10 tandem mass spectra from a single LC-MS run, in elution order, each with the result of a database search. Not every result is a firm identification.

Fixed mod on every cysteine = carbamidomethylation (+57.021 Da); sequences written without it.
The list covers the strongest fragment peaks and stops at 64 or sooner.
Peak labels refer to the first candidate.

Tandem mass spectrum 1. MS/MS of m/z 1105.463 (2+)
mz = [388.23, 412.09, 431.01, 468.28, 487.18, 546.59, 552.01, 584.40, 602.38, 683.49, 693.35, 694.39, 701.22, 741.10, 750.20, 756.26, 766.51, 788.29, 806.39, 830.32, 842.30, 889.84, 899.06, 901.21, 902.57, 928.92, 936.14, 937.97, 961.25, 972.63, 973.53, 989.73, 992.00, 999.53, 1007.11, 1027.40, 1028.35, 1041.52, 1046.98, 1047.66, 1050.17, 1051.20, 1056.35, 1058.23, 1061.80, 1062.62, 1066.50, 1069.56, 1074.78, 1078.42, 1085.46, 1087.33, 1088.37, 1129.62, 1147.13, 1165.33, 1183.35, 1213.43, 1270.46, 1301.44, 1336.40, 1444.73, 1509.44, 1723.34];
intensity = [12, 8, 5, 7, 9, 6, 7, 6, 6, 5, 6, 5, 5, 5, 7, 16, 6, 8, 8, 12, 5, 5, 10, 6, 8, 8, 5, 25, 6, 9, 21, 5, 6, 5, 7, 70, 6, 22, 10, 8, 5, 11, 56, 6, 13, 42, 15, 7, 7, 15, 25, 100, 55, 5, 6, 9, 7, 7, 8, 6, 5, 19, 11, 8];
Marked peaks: y5 (487.18), y6 (602.38), y7 (701.22), y10 (1027.40), y11 (1213.43), y12 (1270.46), y14 (1444.73), y16++ (830.32), y18++ (902.57), y19++ (937.97), y20++ (973.53), b12 (1183.35), b15 (1509.44), b17 (1723.34), b10-H3PO4 (842.30), b12-H3PO4 (1085.46), b12-H2O (1165.33), precursor-H3PO4++ (1056.35), y10 M+1 (1028.35)
Putative IDs: {"S(+79.97)PAAGSSQSSGWPNDVDAGSPR": "90%", "SPAAGS(+79.97)SQSSGWPNDVDAGSPR": "5%"}
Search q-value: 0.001
Observed mass: 2208.911 Da

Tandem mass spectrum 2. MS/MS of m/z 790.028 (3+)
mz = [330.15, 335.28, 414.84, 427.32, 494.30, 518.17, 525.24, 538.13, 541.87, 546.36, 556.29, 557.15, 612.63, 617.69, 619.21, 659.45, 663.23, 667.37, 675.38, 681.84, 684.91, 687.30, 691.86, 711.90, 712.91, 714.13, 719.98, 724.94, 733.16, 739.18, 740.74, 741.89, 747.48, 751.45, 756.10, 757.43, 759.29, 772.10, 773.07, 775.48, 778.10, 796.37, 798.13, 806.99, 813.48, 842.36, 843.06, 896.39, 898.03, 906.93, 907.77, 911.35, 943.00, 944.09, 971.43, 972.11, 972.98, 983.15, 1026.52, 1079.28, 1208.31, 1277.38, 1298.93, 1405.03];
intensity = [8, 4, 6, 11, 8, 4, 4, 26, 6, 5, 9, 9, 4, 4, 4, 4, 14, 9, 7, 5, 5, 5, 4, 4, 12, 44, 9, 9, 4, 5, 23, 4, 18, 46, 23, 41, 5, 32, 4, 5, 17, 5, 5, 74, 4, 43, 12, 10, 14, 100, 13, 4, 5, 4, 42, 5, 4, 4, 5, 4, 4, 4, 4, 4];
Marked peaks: y10++ (541.87), y13++ (663.23), y14++ (712.91), y16++ (806.99), y17++ (842.36), y18++ (906.93), y19++ (971.43), b4 (427.32), b5 (556.29), b8 (813.48), y18-H2O++ (898.03), b5-H2O (538.13), b6-H2O (667.37), b8-NH3 (796.37), b10-NH3 (1026.52), precursor-H3PO4+++ (757.43)
Putative IDs: {"(-17.03)-QVDTEEAGMVTAATASNVKAS(+79.97)PK": "80%", "(-17.03)-QVDTEEAGMVTAATAS(+79.97)NVKASPK": "10%", "(-17.03)-QVDTEEAGMVTAAT(+79.97)ASNVKASPK": "5%"}
Species: Mus musculus
Observed mass: 2367.062 Da

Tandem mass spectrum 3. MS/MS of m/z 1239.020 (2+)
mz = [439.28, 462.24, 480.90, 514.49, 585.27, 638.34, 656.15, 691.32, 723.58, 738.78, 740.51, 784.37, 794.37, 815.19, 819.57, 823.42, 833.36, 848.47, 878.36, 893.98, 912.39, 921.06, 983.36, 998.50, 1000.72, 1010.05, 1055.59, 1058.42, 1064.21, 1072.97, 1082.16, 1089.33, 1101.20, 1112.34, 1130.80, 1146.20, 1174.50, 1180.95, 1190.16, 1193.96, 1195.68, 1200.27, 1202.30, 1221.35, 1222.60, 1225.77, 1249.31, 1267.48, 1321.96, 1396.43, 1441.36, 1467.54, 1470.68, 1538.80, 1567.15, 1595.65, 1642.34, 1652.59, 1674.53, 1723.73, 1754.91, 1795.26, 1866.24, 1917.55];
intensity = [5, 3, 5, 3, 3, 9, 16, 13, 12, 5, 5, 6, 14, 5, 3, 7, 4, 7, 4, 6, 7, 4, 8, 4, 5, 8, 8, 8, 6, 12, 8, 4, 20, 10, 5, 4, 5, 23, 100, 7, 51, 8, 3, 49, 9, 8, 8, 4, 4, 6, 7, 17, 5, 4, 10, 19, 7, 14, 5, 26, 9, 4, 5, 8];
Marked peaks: y4 (462.24), y7 (723.58), y8 (794.37), y10 (998.50), y11 (1055.59), y12 (1112.34), y13 (1225.77), y16 (1396.43), y17 (1467.54), y18 (1538.80), y19 (1595.65), y20 (1652.59), y21 (1723.73), b16 (1195.68), b23 (1754.91), b8-H3PO4 (585.27), b9-H3PO4 (656.15), b11-H3PO4 (784.37), b13-H3PO4 (912.39), b14-H3PO4 (983.36), b18-H3PO4 (1267.48), y26-H2O++ or b13 (1010.05), precursor-H3PO4++ (1190.16)
Putative IDs: {"S(+79.97)EGSGGGAAAGGAAGGGLGGGFASSSMGVR": "75%", "SEGS(+79.97)GGGAAAGGAAGGGLGGGFASSSMGVR": "20%"}
Species: Mus musculus
Observed mass: 2476.025 Da

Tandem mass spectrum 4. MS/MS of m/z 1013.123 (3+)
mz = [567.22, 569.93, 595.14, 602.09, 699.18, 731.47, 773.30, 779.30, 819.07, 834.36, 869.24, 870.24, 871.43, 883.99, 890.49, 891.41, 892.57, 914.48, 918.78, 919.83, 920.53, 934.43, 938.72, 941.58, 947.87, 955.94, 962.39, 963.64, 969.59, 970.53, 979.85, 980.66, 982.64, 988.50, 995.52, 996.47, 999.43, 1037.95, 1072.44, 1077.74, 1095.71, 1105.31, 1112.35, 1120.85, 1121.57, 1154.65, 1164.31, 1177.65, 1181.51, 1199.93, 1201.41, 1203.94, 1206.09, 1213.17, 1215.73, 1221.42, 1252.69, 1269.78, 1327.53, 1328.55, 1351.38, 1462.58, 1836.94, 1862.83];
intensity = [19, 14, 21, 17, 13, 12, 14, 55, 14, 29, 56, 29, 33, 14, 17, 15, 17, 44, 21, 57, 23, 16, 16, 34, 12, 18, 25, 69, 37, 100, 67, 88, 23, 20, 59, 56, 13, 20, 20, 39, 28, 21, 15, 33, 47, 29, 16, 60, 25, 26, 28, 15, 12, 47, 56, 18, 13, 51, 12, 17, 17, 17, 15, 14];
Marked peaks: y7 (779.30), y16++ (871.43), y17++ (919.83), y18++ (963.64), y20++ (1077.74), y21++ (1120.85), y22++ (1177.65), y24++ (1269.78), y28+++ (970.53), b10 (999.43), y18-H3PO4++ (914.48), y23-H3PO4++ (1164.31), y26-H3PO4++ (1327.53), b12-H2O (1181.51), y23++ or b24-H3PO4++ (1213.17), precursor-H3PO4+++ (980.66)
Putative IDs: {"EVGDVIALSDISPSGAADHS(+79.97)QEPS(+79.97)PVGSR": "35%", "EVGDVIALSDISPS(+79.97)GAADHSQEPS(+79.97)PVGSR": "35%", "EVGDVIALSDISPSGAADHS(+79.97)QEPSPVGS(+79.97)R": "10%", "EVGDVIALSDISPS(+79.97)GAADHSQEPSPVGS(+79.97)R": "5%"}
Species: Mus musculus
Observed mass: 3036.347 Da

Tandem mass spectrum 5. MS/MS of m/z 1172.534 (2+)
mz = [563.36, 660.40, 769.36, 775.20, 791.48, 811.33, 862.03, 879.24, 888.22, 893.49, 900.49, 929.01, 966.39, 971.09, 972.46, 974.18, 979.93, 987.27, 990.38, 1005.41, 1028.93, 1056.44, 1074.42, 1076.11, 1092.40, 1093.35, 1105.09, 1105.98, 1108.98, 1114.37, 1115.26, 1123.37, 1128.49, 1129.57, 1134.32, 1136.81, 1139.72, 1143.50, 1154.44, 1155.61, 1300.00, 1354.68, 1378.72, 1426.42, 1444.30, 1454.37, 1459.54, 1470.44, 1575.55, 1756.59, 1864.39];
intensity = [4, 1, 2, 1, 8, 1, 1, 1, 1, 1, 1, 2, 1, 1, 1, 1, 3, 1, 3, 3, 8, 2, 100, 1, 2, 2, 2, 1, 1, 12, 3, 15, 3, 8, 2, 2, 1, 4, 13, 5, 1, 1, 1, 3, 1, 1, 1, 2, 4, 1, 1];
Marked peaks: y9 (990.38), y14 (1575.55), y19++ (1028.93), b8 (769.36), b11 (1154.44), y13-H2O (1426.42), y19-H3PO4++ (979.93), b11-H3PO4 (1056.44), b12-H3PO4 (1143.50), precursor-H3PO4++ (1123.37), b11 M+1 (1155.61)
Putative IDs: {"SAEPSPTVMSS(+79.97)SLGSNLSELDR": "55%", "SAEPSPTVMSSS(+79.97)LGSNLSELDR": "20%", "SAEPSPTVMS(+79.97)SSLGSNLSELDR": "10%"}
Species: Mus musculus
Observed mass: 2343.053 Da

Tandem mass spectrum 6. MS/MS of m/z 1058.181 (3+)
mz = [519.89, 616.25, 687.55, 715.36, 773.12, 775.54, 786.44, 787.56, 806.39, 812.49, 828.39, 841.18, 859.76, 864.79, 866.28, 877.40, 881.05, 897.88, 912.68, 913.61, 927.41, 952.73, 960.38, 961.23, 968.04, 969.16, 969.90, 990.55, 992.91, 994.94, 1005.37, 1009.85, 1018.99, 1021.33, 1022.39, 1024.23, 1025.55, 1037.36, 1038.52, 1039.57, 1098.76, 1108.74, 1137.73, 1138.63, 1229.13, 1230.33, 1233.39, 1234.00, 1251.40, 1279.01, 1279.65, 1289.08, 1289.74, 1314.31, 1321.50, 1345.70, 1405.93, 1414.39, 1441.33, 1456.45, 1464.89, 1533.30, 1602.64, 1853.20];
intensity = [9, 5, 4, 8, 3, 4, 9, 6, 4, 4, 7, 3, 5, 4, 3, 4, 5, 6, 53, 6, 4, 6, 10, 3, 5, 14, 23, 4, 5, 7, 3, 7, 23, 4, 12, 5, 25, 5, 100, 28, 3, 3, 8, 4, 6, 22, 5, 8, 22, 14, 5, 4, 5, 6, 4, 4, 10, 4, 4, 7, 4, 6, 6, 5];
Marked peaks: y6 (616.25), y7 (715.36), y8 (828.39), y10 (1038.52), y10++ (519.89), y11 (1137.73), y18++ (912.68), y19++ (969.16), y24++ (1289.08), y25++ (1345.70), b23++ (1279.01), b11-H3PO4 (1251.40), b23-H3PO4++ (1230.33), b28-H3PO4++ (1464.89), y19-H2O++ or y19-NH3++ (960.38), precursor-H3PO4+++ (1025.55), y10 M+1 (1039.57), y11 M+1 (1138.63)
Putative IDs: {"S(+79.97)VSEINS(+79.97)DDELPGKGYALVPIIVSPSTPK": "50%", "SVS(+79.97)EINS(+79.97)DDELPGKGYALVPIIVSPSTPK": "30%", "S(+79.97)VS(+79.97)EINSDDELPGKGYALVPIIVSPSTPK": "15%"}
Species: Mus musculus
Observed mass: 3171.521 Da

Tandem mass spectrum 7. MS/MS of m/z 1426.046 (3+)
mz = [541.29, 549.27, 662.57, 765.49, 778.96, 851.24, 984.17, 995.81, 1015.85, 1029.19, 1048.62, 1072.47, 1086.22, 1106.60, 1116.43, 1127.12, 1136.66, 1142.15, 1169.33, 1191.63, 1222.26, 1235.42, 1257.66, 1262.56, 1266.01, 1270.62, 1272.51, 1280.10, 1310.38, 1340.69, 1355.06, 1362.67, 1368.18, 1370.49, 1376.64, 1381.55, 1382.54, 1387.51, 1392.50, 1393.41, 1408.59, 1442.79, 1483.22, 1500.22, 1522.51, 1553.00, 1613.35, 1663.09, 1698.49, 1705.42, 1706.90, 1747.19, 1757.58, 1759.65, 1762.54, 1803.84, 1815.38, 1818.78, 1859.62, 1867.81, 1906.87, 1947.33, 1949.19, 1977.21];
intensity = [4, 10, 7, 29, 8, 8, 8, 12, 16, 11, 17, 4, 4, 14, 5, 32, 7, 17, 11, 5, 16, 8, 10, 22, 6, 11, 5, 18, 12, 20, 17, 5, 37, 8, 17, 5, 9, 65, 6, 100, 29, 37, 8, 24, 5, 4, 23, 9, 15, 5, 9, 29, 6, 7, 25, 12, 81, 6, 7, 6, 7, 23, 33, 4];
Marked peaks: y7 (765.49), y9 (995.81), y12 (1340.69), y14 (1553.00), y17 (1906.87), y22++ (1222.26), y23++ (1257.66), y26++ (1442.79), y27++ (1500.22), y29++ (1613.35), y33++ (1815.38), y35++ (1947.33), b12 (1392.50), b15 (1762.54), b24++ (1362.67), y10-H2O (1106.60), b5-H3PO4 (549.27), b20-H3PO4++ (1072.47), b21-H3PO4++ (1136.66), b25-H3PO4++ (1370.49), b19-H3PO4++ or b18++ (1015.85), precursor-H3PO4+++ (1393.41)
Putative IDs: {"SQS(+79.97)PS(+79.97)PPPLPEDLEKAPVVLQPEQIVSEEETPPPLLTK": "55%", "S(+79.97)QSPS(+79.97)PPPLPEDLEKAPVVLQPEQIVSEEETPPPLLTK": "20%", "S(+79.97)QS(+79.97)PSPPPLPEDLEKAPVVLQPEQIVSEEETPPPLLTK": "15%"}
Species: Mus musculus
Observed mass: 4275.116 Da

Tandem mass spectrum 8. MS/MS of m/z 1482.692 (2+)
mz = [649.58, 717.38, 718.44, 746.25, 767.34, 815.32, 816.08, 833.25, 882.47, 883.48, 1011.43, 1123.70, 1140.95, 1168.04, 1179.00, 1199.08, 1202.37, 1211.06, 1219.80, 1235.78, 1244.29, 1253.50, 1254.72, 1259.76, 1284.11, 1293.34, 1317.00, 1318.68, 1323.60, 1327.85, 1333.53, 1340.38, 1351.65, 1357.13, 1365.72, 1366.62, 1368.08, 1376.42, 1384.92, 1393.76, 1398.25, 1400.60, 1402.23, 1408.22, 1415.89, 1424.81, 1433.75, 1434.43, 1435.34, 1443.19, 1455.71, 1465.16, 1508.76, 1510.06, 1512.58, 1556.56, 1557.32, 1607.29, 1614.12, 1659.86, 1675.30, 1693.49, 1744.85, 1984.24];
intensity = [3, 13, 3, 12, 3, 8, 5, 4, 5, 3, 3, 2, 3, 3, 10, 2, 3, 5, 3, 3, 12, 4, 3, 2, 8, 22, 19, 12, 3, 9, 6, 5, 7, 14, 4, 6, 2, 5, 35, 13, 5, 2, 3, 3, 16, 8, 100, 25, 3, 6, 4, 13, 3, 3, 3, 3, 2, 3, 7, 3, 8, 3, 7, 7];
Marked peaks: y7 (767.34), y8 (882.47), y9 (1011.43), y16 (1744.85), y23++ (1293.34), b6 (746.25), b11 (1333.53), y11-H2O (1253.50), y14-H2O (1556.56), y21-H2O++ (1179.00), y24-H3PO4++ (1327.85), b7-H3PO4 (815.32), b10-H2O (1202.37), b14-H3PO4 (1508.76), b23-H3PO4++ (1259.76), b24-H3PO4++ (1317.00), b24-H2O++ (1357.13), y23-H3PO4++ or y22++ (1244.29), precursor-H3PO4++ (1433.75), y8 M+1 (883.48)
Putative IDs: {"VLS(+79.97)PLRS(+79.97)PPLLGSESPYEDFLSADSK": "85%", "VLS(+79.97)PLRSPPLLGSES(+79.97)PYEDFLSADSK": "5%"}
Species: Mus musculus
Observed mass: 2963.369 Da

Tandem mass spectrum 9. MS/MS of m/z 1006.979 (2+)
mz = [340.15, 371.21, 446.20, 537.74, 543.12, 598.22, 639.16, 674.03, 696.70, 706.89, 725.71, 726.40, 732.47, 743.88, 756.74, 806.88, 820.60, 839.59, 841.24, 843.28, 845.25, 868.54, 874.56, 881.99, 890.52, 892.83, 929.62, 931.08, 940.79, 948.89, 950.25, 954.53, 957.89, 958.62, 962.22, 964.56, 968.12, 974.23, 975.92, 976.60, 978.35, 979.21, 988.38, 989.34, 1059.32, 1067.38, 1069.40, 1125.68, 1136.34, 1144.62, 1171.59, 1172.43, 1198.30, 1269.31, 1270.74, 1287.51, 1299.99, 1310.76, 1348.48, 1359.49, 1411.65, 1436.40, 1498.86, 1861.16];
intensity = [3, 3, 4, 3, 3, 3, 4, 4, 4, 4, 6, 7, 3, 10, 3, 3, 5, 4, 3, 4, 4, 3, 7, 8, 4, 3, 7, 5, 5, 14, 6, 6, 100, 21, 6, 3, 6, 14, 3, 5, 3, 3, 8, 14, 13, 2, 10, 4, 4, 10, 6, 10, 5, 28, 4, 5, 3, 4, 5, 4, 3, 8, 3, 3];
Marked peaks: y8 (988.38), y9 (1059.32), y11 (1269.31), y17++ (978.35), b7 (743.88), b9 (954.53), b12 (1287.51), y3-H2O (371.21), y8-H3PO4 (890.52), y10-H3PO4++ (537.74), y11-H3PO4 (1171.59), y10 or b11 (1172.43), precursor-H3PO4++ (957.89)
Putative IDs: {"GPPTFEDPLAFDGLS(+79.97)LTR": "55%", "GPPTFEDPLAFDGLSLT(+79.97)R": "35%"}
Species: Mus musculus
Observed mass: 2011.943 Da

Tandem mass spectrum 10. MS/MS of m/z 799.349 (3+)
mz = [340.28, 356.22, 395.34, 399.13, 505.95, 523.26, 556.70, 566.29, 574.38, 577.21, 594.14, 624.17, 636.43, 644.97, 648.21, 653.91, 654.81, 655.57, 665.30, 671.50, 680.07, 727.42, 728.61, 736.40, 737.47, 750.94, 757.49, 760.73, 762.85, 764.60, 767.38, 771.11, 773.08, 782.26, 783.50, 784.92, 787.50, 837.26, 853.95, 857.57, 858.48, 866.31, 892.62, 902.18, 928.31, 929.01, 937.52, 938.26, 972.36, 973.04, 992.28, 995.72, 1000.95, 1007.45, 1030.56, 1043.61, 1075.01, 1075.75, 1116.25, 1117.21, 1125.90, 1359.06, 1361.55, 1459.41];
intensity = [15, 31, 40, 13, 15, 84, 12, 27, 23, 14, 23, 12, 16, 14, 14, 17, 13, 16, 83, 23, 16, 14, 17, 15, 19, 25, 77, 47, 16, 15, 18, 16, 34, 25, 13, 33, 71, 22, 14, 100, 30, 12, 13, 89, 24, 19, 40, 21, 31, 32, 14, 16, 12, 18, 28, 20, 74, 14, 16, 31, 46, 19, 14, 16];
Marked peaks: y3 (395.34), y4 (523.26), y5 (594.14), y6 (665.30), y7 (736.40), y8 (837.26), y9 (938.26), y15++ (762.85), y19++ (972.36), y20++ (1007.45), b13++ (644.97), b18++ (866.31), b19++ (902.18), b20++ (937.52), b22++ (1075.01), b23++ (1125.90), y5-NH3 (577.21), b5-H3PO4 (356.22), b14-H2O++ (671.50), b18-H2O++ (857.57), y18++ or b20-H2O++ (928.31)
Putative IDs: {"S(+79.97)GSAASMAEEEASAVTTAAAQFTK": "50%", "SGS(+79.97)AASMAEEEASAVTTAAAQFTK": "35%", "SGSAAS(+79.97)MAEEEASAVTTAAAQFTK": "10%"}
Species: Mus musculus
Observed mass: 2395.025 Da

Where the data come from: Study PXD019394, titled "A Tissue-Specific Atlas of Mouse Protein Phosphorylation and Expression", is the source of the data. Taxonomy: Mus musculus. Recorded for this sample: run type: fraction series; material: testis; extract: phosphopeptides, SCX-IMAC enrichment; fraction: 3. The digestion used trypsin. Spectra were acquired by CID fragmentation; the instrument was LTQ Orbitrap. Expect fragment mass errors of up to 0.5 m/z.